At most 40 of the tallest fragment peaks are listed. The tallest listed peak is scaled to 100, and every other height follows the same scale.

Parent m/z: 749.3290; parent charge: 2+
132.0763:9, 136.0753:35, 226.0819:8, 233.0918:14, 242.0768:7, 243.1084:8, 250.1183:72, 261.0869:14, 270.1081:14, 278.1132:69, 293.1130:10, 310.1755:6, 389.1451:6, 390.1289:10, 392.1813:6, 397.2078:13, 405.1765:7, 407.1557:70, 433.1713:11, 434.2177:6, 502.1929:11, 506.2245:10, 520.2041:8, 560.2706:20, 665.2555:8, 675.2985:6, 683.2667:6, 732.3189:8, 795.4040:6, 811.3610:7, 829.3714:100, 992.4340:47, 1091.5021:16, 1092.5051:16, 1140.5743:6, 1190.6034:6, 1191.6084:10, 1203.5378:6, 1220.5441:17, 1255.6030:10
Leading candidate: NYEVYPGDYSYK (99%)
Modified residues: none
Molecular formula: C70H92N14O23
Calculated monoisotopic mass: 1496.6460 Da
Precursor mass error: -1.7 ppm
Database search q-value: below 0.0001
Measured neutral mass: 1496.643 Da
Residues the ladder does not order: N1-Y2, Y11-K12
Ion assignments: y2 at 310.1755, y3 at 397.2078, y4 at 560.2706, y5 at 675.2985, y6 at 732.3189, y7 at 829.3714, y8 at 992.4340, y9 at 1091.5021, y10 at 1220.5441, b2 at 278.1132, b3 at 407.1557, b4 at 506.2245, y7-H2O at 811.3610, b2-NH3 at 261.0869, b3-H2O at 389.1451, b3-NH3 at 390.1289, a2 at 250.1183, PGD internal at 270.1081, YE internal at 293.1130, YEV internal at 392.1813, YPGD internal at 433.1713, PGDYS internal at 520.2041, PGDYSY internal at 683.2667, immonium Y at 136.0753, y9 isotope at 1092.5051

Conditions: Sample: Prevotella intermedia ATCC 25611 = DSM 20706. Sample details: strain: ATCC 25611. Cleavage enzyme: trypsin. Measurements were performed with Orbitrap Fusion Lumos as the instrument.